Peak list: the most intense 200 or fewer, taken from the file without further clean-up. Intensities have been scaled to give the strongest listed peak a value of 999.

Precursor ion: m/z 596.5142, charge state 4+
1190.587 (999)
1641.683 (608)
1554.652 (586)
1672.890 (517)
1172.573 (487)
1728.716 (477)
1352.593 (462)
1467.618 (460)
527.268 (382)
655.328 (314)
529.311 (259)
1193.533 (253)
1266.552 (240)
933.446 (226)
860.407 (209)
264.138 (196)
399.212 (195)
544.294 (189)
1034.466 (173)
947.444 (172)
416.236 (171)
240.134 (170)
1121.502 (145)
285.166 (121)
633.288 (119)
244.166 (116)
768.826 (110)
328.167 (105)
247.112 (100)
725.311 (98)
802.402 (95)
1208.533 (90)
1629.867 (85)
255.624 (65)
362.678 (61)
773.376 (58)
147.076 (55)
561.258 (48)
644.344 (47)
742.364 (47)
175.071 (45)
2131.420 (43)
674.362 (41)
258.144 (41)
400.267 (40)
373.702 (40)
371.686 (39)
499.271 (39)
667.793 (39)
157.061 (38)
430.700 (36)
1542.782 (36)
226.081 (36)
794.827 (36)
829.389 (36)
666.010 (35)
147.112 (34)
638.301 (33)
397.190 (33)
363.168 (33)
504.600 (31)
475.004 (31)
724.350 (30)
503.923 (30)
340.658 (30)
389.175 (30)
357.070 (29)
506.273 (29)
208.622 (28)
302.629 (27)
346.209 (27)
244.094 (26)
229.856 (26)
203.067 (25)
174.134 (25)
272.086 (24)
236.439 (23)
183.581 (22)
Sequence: RQNQQSSSDSGSSSSSEDERPK (0.99)
PTMs: none | Formula: C89H147N33O44 | Precursor error: -0.1 ppm | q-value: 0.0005 | Organism: Homo sapiens | Order not shown by the fragments: R1-Q2
Fragment assignments: {"147.08": "int. SS-CO", "147.11": "y1", "157.06": "int. SS-H2O", "175.07": "int. SS", "203.07": "int. SD", "244.17": "y2", "255.62": "b4-NH3^2+", "264.14": "b4^2+", "285.17": "b2", "328.17": "b5^2+", "362.68": "b6-H2O^2+", "363.17": "b6-NH3^2+", "371.69": "b6^2+", "399.21": "b3", "400.27": "y3", "499.27": "a4", "527.27": "b4", "529.31": "y4", "561.26": "y10^2+", "633.29": "y12^2+", "638.30": "b5-NH3", "644.34": "y5", "655.33": "b5", "667.79": "y13-H2O^2+", "724.35": "b6-H2O", "725.31": "y14-H2O^2+", "742.36": "b6", "768.83": "y15-H2O^2+", "773.38": "y6", "829.39": "b7", "860.41": "y7", "947.44": "y8", "1034.47": "y9", "1121.50": "y10", "1208.53": "y11", "1352.59": "y13", "1467.62": "y14", "1554.65": "y15", "1641.68": "y16", "1728.72": "y17"}

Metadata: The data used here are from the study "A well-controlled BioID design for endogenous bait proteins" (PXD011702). The sample material stems from Homo sapiens. Sample conditions: strain: HCT116; material: cells; treatment: doxorubicin and biotin; dose: doxorubicin 1 µM; biotin 50 µM; time: 24 h; medium: McCoy's 5A with dialyzed FBS; extract: streptavidin enrichment of biotinylated proteins. The proteins underwent trypsin digestion. Note that the instrument was Q Exactive. The peak lists were processed by MaxQuant, which moves fragments of known charge to their 1+ m/z.